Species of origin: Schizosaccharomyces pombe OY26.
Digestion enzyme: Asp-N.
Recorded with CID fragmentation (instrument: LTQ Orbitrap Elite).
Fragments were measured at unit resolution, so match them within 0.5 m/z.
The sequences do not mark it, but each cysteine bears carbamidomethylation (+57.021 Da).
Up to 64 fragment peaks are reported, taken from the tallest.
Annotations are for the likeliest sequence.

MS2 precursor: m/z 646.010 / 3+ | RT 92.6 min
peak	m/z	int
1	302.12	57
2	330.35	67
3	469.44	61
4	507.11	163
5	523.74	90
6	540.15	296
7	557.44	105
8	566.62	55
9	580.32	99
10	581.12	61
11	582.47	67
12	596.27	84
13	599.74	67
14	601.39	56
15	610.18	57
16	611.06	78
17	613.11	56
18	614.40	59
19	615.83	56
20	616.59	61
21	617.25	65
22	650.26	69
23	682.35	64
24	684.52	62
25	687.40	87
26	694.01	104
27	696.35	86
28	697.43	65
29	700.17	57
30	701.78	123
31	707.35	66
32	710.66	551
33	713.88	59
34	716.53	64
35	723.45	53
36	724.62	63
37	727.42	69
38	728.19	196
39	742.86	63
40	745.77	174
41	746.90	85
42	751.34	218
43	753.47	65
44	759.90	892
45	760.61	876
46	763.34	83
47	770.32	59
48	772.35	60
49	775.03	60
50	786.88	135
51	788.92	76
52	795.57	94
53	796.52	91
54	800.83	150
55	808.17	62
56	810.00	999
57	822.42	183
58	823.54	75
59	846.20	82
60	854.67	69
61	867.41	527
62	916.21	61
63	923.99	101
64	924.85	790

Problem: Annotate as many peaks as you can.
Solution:
* 302.12 = y3-NH3
* 507.11 = b14+++
* 540.15 = b10++ or b15+++
* 596.27 = b11++
* 614.40 = y11++
* 710.66 = b13++
* 727.42 = y7-H2O
* 759.90 = b14++
* 822.42 = b8
* 823.54 = b8 M+1
* 854.67 = y16++
* 867.41 = b16++
* 923.99 = b17++

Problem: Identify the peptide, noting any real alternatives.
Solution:
#1 DLAASHNIKQIVEVVDNA 0.99